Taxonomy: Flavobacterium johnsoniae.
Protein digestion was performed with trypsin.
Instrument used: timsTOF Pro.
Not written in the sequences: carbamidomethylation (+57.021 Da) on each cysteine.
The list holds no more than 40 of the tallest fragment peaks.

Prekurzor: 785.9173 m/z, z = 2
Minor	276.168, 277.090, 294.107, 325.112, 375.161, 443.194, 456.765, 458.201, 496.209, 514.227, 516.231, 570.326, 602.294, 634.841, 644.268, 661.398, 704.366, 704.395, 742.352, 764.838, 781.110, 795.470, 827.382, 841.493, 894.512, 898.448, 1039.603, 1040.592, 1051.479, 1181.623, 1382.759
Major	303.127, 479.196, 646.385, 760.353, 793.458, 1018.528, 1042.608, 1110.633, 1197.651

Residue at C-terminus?
R, that is, arginine.

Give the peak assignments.
276.168	y2
303.127	b3
443.194	b5-H2O
514.227	b6-H2O
634.841	y12²⁺
646.385	y6
760.353	b8-H2O
793.458	y7
1039.603	y9
1051.479	b11-H2O
1110.633	y10
1197.651	y11
1382.759	y13

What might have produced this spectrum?
TSNASAFVFGSLITR 99%

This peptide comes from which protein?
PfkB domain protein (Fjoh_4043, A5FCM4), residues 118 to 132.